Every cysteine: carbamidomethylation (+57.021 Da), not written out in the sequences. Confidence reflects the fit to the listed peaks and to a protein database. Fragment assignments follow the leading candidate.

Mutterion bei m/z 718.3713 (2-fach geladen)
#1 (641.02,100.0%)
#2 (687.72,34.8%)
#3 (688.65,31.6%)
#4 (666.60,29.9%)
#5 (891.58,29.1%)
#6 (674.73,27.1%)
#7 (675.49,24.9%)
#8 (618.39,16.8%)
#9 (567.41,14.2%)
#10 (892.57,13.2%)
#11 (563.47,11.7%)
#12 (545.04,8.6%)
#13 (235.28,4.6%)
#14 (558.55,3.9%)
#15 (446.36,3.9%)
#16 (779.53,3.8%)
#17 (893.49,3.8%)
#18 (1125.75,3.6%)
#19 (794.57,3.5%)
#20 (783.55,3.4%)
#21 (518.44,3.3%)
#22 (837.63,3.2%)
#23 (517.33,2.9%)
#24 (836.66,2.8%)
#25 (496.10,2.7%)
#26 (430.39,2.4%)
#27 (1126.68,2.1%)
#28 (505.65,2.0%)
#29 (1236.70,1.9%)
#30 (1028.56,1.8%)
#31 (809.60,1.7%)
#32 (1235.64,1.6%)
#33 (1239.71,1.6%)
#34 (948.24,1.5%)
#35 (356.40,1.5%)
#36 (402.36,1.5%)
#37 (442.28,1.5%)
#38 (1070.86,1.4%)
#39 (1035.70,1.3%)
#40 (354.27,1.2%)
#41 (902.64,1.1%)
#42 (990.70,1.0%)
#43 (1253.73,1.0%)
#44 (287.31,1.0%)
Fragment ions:
794.57 → y6
891.58 → y7
446.36 → y7++
1125.75 → y9
563.47 → y9++
779.53 → b7
517.33 → a5
892.57 → y7 13C
1126.68 → y9 13C
Sequences that fit:
* VPNPHPHPHFTR: 0.90
Modifications: none; Calculated monoisotopic mass: 1434.7269 Da; Error: +0.8 ppm; Explained intensity: 18%; Cleavages seen: 4 of 11; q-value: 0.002; Protein: Scaffold attachment factor B2 (Safb2, Q80YR5); Location: 978-989; Organism: Mus musculus; Stretches of unproven order: V1-N3, P4-H5, P8-R12

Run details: Source organism: Mus musculus. Experimental condition: strain: C57BL/6; material: bone marrow mesenchymal stem cells; treatment: anti-INTS7 immunoprecipitation; medium: mouse BM-MSC complete medium; extract: anti-INTS7 immunoprecipitate, in-gel digest. The enzyme used for digestion was trypsin. Measured on LTQ Orbitrap Velos. Fragment tolerance: 0.5 m/z.